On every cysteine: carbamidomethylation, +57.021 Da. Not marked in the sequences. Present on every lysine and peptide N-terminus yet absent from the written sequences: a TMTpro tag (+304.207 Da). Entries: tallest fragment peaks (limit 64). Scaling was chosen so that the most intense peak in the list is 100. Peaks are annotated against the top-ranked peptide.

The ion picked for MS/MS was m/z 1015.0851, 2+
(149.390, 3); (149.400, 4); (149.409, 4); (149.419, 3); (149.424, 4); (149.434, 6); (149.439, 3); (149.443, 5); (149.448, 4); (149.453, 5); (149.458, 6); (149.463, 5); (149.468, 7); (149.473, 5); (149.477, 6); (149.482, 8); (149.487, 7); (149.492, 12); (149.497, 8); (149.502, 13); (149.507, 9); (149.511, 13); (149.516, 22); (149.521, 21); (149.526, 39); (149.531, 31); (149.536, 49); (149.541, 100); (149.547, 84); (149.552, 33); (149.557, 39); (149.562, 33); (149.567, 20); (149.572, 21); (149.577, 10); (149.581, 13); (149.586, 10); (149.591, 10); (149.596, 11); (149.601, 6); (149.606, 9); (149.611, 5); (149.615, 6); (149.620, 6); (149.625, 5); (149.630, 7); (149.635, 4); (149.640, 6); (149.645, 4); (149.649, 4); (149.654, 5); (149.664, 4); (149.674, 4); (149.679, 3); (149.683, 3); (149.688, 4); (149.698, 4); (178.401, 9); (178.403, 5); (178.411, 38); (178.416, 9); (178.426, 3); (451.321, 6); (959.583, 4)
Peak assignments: nothing assigned
Hits: no reliable match

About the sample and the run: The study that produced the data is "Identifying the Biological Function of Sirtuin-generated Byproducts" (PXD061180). Material from Homo sapiens was analysed. Proteins were subjected to digestion with trypsin. Precursors were fragmented using HCD; instrument: Orbitrap Fusion Lumos.